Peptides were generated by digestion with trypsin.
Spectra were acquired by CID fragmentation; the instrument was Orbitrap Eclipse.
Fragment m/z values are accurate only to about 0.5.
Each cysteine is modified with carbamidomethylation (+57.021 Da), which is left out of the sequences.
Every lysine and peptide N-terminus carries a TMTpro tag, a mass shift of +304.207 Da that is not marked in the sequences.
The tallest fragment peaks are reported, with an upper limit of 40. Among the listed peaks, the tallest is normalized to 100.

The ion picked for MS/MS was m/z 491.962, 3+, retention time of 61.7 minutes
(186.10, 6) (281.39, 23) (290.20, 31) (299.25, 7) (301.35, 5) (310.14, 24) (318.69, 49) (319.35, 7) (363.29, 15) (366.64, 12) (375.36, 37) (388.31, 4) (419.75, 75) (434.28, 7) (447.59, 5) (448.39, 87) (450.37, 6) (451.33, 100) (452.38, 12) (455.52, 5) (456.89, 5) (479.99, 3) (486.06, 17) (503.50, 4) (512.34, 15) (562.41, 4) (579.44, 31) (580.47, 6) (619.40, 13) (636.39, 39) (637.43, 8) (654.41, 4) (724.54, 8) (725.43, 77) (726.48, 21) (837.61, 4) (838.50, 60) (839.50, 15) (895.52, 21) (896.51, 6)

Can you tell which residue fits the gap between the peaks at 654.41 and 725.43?
The gap equals 71.02 and corresponds to alanine (A), which has a residue mass of 71.04.

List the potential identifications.
YWALGQK
Chance of being right: 99%

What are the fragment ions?
ion	m/z
y2^2	290.20
y3^2	318.69
b3^2	363.29
y4^2	375.36
b4^2	419.75
y1-NH3	434.28
b5^2	448.39
y1	451.33
y1 M+1	452.38
prec-H2O^3	486.06
b6^2	512.34
y2-NH3	562.41
y2	579.44
y2 M+1	580.47
y3-NH3	619.40
y3	636.39
y3 M+1	637.43
b2	654.41
b3	725.43
b3 M+1	726.48
b4	838.50
b4 M+1	839.50
b5	895.52
b5 M+1	896.51